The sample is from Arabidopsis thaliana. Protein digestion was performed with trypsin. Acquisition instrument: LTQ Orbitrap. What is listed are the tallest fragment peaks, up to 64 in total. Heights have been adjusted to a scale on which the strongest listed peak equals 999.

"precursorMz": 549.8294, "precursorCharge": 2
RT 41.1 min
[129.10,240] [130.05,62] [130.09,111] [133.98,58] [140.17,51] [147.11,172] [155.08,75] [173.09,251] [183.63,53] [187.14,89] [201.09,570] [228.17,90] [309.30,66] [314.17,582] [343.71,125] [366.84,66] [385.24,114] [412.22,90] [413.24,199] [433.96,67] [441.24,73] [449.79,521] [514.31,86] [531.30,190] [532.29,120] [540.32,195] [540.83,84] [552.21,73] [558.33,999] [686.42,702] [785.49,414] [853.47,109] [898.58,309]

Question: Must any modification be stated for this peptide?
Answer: Negative.

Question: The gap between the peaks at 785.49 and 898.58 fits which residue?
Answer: The spacing comes out at 113.09. That corresponds to leucine or isoleucine (L/I), residue mass 113.08.

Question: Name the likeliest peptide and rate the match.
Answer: AELVKPGASVK
Estimated probability: 99%

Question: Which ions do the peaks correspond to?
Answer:
129.10 → y1-H2O
130.09 → y1-NH3
147.11 → y1
155.08 → internal-PG
173.09 → a2
201.09 → b2
228.17 → y2-H2O
314.17 → b3
343.71 → y7++
385.24 → a4
412.22 → internal-PGASV
413.24 → b4
449.79 → y9++
514.31 → y10++
540.32 → y6-H2O
540.83 → prec-H2O++
558.33 → y6
686.42 → y7
785.49 → y8
853.47 → b9
898.58 → y9

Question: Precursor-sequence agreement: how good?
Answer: Compared with the calculated m/z (549.8295), the error amounts to -0.2 ppm.

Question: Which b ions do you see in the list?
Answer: b2, b3, b4 and b9.

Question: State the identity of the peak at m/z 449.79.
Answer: m/z: 449.79 | Ion: y9++ | Description: the last 9 residues (LVKPGASVK), charge 2+

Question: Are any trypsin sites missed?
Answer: No.